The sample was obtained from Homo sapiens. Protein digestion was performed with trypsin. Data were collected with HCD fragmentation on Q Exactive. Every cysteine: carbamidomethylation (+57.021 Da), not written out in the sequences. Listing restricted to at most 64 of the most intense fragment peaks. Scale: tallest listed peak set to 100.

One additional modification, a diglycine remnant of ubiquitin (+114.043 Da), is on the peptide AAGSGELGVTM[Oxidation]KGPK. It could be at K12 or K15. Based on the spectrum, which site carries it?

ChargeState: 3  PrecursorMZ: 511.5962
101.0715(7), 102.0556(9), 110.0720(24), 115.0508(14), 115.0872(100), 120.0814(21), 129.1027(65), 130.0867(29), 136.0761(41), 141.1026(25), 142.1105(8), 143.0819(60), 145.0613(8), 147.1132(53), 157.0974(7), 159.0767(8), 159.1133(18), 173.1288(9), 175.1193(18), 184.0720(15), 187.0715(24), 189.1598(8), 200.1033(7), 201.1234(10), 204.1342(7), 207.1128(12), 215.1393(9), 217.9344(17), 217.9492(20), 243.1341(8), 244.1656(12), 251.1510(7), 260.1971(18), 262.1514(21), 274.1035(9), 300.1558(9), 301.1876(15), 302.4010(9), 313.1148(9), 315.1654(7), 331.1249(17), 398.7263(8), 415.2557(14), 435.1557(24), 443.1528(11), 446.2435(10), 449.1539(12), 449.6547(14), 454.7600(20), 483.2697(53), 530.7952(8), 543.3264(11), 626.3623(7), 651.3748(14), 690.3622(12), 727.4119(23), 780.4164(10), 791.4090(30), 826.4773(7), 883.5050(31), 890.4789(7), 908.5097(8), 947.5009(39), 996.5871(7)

There is a fit between y1 at 147.1132, y2 at 244.1656 and y3 at 301.1876 and K12, and none between y1 at 147.1132, y2 at 244.1656 and y3 at 301.1876 and K15. The modification is placed on K12, which gives AAGSGELGVTM[Oxidation]K[GG]GPK.

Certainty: 99%
Marked peaks: 147.1132 y1; 244.1656 y2; 301.1876 y3; 543.3264 y4; 690.3622 y5; 791.4090 y6; 890.4789 y7; 947.5009 y8; 530.7952 y9(2+); 143.0819 b2; 200.1033 b3; 129.1027 y1-H2O; 130.0867 y1-NH3; 626.3623 y5-CH4SO; 727.4119 y6-CH4SO; 826.4773 y7-CH4SO; 883.5050 y8-CH4SO; 996.5871 y9-CH4SO; 115.0872 a2; 274.1035 SGE internal; 300.1558 GEL internal; 331.1249 GSGE internal; 102.0556 imm(E)